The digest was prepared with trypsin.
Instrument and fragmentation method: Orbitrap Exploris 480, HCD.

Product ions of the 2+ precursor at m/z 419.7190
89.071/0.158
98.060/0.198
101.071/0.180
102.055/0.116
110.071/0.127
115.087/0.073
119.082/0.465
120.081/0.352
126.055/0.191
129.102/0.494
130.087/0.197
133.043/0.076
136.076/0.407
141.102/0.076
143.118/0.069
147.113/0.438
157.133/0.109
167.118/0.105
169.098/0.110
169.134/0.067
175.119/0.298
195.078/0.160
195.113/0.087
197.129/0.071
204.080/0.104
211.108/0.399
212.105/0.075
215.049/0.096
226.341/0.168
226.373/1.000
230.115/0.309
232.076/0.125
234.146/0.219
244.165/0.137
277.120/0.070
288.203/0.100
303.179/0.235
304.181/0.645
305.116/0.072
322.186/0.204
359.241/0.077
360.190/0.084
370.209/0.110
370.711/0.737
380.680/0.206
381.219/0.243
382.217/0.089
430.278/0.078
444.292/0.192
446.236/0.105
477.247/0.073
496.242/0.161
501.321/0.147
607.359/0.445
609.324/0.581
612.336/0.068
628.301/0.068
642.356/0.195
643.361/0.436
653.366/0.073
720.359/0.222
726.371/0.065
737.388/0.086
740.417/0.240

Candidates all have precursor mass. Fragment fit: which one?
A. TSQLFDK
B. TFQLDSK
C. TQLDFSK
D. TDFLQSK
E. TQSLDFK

C, i.e. TQLDFSK. The counts of b and y ions that match are 2 for A, 3 for B, 7 for C, 3 for D and 4 for E.

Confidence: firm, 99%
Annotated peaks:
- 147.113: y1
- 234.146: y2
- 381.219: y3
- 496.242: y4
- 609.324: y5
- 737.388: y6
- 230.115: b2
- 129.102: y1-H2O
- 130.087: y1-NH3
- 720.359: y6-NH3
- 360.190: y6-H2O²⁺
- 212.105: b2-H2O
- 101.071: imm Q
- 120.081: imm F